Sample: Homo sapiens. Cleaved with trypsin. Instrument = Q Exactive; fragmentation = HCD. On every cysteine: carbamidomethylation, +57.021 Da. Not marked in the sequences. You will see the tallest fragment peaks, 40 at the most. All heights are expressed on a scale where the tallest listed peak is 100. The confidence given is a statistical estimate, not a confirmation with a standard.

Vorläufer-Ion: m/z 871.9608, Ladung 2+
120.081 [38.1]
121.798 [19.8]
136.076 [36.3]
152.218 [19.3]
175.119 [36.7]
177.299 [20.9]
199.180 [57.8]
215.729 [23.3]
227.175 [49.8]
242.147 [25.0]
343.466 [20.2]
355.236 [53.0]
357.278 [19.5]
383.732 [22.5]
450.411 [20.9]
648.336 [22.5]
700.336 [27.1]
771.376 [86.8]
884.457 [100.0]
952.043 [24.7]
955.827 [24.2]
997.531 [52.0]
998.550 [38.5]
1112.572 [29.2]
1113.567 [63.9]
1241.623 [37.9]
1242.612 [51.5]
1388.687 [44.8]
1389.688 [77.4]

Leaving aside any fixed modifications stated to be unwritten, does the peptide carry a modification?
No reportable modification.

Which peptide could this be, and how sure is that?
ILQFEDILANTFYR
Certainty: 0.99

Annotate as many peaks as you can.
120.081 -> imm(F) | 136.076 -> imm(Y) | 175.119 -> y1+ | 199.180 -> a2+ | 227.175 -> b2+ | 355.236 -> b3+ | 700.336 -> y5+ | 771.376 -> y6+ | 884.457 -> y7+ | 997.531 -> y8+ | 1112.572 -> y9+ | 1241.623 -> y10+ | 1388.687 -> y11+

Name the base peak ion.
That peak, m/z 884.457, is y7+: the last 7 residues (LANTFYR), charge 1+.

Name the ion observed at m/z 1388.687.
Assignment for m/z 1388.687: y11+, i.e. the last 11 residues (FEDILANTFYR), charge 1+.

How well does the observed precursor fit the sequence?
Compared with the calculated m/z (871.9592), the error amounts to +1.8 ppm.

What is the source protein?
Sorting nexin-25 (SNX25, Q9H3E2), residues 285 to 298.